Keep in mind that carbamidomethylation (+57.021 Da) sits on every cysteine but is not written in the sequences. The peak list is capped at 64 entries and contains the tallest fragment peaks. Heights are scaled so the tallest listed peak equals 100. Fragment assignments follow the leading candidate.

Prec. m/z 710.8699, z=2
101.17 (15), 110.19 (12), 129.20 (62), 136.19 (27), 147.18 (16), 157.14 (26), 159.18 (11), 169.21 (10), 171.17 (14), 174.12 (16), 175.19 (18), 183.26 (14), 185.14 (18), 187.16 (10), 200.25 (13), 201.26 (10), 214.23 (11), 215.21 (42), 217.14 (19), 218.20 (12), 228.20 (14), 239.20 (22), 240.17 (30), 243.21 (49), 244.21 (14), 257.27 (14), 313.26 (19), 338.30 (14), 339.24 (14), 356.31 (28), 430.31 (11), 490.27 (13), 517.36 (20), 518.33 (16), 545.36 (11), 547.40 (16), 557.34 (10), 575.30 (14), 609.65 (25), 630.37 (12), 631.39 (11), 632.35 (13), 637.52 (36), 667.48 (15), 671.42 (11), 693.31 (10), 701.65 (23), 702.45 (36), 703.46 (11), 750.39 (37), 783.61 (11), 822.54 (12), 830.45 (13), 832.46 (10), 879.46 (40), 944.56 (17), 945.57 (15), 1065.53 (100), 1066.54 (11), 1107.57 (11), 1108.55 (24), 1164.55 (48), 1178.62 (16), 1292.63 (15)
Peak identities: 175.19 (y(1) +R), 490.27 (y(4) +NNS), 637.52 (y(5) +F), 750.39 (y(6) +L), 879.46 (y(7) +E), 1065.53 (y(8) +W), 1164.55 (y(9) +V), 1292.63 (y(10) +Q), 257.27 (b(2) +KQ), 356.31 (b(3) +V), 671.42 (b(5) +WE), 157.14 (y(1)-H2O), 239.20 (b(2)-H2O), 240.17 (b(2)-NH3), 338.30 (b(3)-H2O), 339.24 (b(3)-NH3), 101.17 (a(1)), 159.18 (imm W), 1066.54 (y(8)+i)
Interpretation: KQVWELFNNSR
How sure: confident, 99%
Alternative assignments: none found
Chemical formula: C64H97N19O18; Calculated monoisotopic mass: 1419.7259 Da; Intensity explained: 39%; Backbone bonds with an ion: 8 of 10; Precursor neutral mass: 1419.725 Da

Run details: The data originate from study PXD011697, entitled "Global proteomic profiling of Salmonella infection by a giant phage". Experimental condition: organism: Salmonella enterica serovar Typhimurium; material: cells; medium: M9CA medium with glucose. Protease for the digest: trypsin. The instrument used was Orbitrap Fusion Lumos. The fragment scans are low resolution (about ±0.5 m/z).